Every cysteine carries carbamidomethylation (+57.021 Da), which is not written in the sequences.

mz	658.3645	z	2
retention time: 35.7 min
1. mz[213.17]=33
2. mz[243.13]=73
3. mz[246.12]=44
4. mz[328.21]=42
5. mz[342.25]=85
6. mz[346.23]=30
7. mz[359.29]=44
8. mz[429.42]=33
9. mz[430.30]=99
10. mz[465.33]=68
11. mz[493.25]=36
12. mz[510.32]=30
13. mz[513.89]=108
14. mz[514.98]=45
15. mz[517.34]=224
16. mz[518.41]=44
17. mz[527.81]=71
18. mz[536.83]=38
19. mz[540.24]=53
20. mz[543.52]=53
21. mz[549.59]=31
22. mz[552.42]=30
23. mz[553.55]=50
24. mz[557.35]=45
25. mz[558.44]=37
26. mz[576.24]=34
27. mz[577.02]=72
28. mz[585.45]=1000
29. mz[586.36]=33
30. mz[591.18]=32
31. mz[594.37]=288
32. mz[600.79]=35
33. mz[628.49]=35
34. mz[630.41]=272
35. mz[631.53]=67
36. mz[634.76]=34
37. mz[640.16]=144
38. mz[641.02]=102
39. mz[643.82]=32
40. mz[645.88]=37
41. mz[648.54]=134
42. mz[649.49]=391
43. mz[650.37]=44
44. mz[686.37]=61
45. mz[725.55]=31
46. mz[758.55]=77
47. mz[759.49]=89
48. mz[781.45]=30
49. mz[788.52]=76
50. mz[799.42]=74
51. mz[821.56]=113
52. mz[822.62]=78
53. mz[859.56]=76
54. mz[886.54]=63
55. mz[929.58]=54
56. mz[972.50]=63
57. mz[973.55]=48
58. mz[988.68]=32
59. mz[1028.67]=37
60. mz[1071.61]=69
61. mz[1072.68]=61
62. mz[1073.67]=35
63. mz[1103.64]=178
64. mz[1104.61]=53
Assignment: LVDETQISALAR
Certainty: 99%
Mods: none
Calculated mass: 1314.7143 Da
Bonds covered: 9 of 11
Organism: Trypanosoma brucei
Measured neutral mass: 1314.714 Da
Peak annotations:
| m/z | ion |
|---|---|
| 246.12 | y2 |
| 359.29 | y3 |
| 430.30 | y4 |
| 517.34 | y5 |
| 630.41 | y6 |
| 758.55 | y7 |
| 859.56 | y8 |
| 988.68 | y9 |
| 1103.64 | y10 |
| 213.17 | b2 |
| 328.21 | b3 |
| 686.37 | b6 |
| 799.42 | b7 |
| 886.54 | b8 |
| 342.25 | y3-NH3 |
| 540.24 | b5-H2O |
| 781.45 | b7-H2O |
| 649.49 | prec-H2O^2 |
| 518.41 | y5+i |
| 631.53 | y6+i |
| 1104.61 | y10+i |

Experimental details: Biological source: Trypanosoma brucei brucei TREU927. Sample details: strain: TREU927; material: affinity-purified mitoribosomal small subunit assembly intermediate. The proteins underwent trypsin digestion. The instrument was LTQ Orbitrap Elite. Fragment tolerance: 0.5 m/z.